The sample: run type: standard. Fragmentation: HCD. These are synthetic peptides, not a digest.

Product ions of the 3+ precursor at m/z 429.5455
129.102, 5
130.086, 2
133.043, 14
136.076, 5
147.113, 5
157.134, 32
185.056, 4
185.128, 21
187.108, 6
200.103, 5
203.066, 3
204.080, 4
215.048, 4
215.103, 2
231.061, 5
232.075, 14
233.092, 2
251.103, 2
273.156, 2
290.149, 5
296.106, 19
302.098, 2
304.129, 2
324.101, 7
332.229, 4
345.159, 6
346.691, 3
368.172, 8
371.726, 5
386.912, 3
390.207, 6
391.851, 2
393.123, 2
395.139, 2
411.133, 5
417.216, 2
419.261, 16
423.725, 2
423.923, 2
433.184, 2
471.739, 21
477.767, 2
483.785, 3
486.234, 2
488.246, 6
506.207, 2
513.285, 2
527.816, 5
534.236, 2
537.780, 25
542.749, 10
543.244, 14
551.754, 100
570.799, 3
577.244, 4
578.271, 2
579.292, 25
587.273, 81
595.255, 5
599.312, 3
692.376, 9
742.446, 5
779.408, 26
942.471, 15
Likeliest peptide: LAC(+57.02)YSLC(+57.02)SGKK - 99%
Explained intensity: 83%
Bonds covered: 9 of 10
Residues whose order the peaks leave open: G9-K10
Matched peaks:
* 551.75 = y9(2+)
* 587.27 = y10(2+)
* 157.13 = a2
* 779.41 = y7
* 579.29 = y5
* 185.13 = b2
* 471.74 = y8(2+)
* 296.11 = int(C(+57.02)Y-28)
* 419.26 = y4
* 942.47 = y8
* 133.04 = Imm-C(cam)
* 543.24 = y9-17(2+)
* 232.08 = int(AC(+57.02))
* 542.75 = y9-18(2+)
* 692.38 = y6
* 368.17 = y9(3+)
* 324.10 = int(C(+57.02)Y)
* 390.21 = y7(2+)
* 345.16 = b3
* 129.10 = y1-18
* 147.11 = y1
* 595.26 = b5
* 290.15 = y5(2+)
* 411.13 = int(C(+57.02)YS)
* 136.08 = Imm-Y
* 577.24 = b5-18
* 204.08 = int(AC(+57.02)-28)
* 332.23 = y3
* 346.69 = y6(2+)
* 578.27 = y10-18(2+)
* 393.12 = int(C(+57.02)YS-18)
* 391.85 = y10(3+)
* 233.09 = int(YS-18)
* 395.14 = int(AC(+57.02)Y)
* 130.09 = y1-17
* 433.18 = int(C(+57.02)SGK)
* 251.10 = int(YS)
* 273.16 = int(SGK)